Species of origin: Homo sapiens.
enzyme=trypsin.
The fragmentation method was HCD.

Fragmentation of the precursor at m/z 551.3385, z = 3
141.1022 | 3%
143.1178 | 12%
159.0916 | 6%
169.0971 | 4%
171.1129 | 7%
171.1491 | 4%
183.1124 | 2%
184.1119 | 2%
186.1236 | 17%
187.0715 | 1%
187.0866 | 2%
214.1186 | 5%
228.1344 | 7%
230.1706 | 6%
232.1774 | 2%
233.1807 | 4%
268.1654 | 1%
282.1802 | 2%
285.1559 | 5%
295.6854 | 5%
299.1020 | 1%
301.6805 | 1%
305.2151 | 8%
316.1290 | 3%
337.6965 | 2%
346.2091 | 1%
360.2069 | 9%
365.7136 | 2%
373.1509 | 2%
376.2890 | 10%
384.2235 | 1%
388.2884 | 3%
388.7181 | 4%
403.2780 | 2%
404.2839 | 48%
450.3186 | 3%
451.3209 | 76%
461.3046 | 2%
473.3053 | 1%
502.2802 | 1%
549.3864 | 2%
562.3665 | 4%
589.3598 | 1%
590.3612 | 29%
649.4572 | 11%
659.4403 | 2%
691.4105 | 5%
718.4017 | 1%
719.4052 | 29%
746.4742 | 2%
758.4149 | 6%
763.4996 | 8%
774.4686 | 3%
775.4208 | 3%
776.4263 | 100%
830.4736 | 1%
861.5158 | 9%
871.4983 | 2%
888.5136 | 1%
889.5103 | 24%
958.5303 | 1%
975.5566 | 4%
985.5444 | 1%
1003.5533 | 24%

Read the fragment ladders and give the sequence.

Precursor m/z = 551.3385, charge = 3+, neutral mass = 1650.994 Da.

Starting from water plus a proton (19.018), the y series reads from the C-terminus:
y1 451.3209: +432.3031 = K(+304.21)
y3 649.4572: +198.1363 = a mass that would fit V + V
y4 763.4996: +114.0424 = N
From: last y ion; to: whole peptide (MH+); difference: 888.50 = a gap, not read here

b series, read from the N-terminus, beginning at a proton (1.007):
b1 404.2839: +403.2766 = V with the terminal +304.21
b2 590.3612: +186.0773 = W
b3 719.4052: +129.0440 = E
b4 776.4263: +57.0211 = G
b5 889.5103: +113.0840 = L/I
b6 1003.5533: +114.0430 = N
What remains between the final b ion and the whole peptide (MH+, less water)? 630.44 = a gap, not read here

From these steps alone: (tmtpro)-VWEGLN(198.1363 Da)K(tmtpro). L stands for leucine or isoleucine, which have the same mass.

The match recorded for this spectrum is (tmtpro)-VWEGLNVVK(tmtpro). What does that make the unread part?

- VV: calculated 198.137, observed 198.1363
Peptide mass: 1650.995 Da (calculated).

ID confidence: very strong
Labelled peaks: 143.1178 = internal-GL-CO, 159.0916 = imm W, 171.1129 = internal-GL, 186.1236 = internal-NV-CO, 187.0715 = internal-EG, 214.1186 = internal-NV, 228.1344 = internal-LN, 285.1559 = internal-GLN, 305.2151 = cleaved tag, 316.1290 = internal-WE, 373.1509 = internal-WEG, 376.2890 = a1, 384.2235 = internal-GLNV, 404.2839 = b1, 451.3209 = y1, 562.3665 = a2, 590.3612 = b2, 649.4572 = y3, 691.4105 = a3, 719.4052 = b3, 746.4742 = y4-NH3, 758.4149 = b4-H2O, 763.4996 = y4, 776.4263 = b4, 861.5158 = a5, 871.4983 = b5-H2O, 889.5103 = b5, 975.5566 = a6, 985.5444 = b6-H2O, 1003.5533 = b6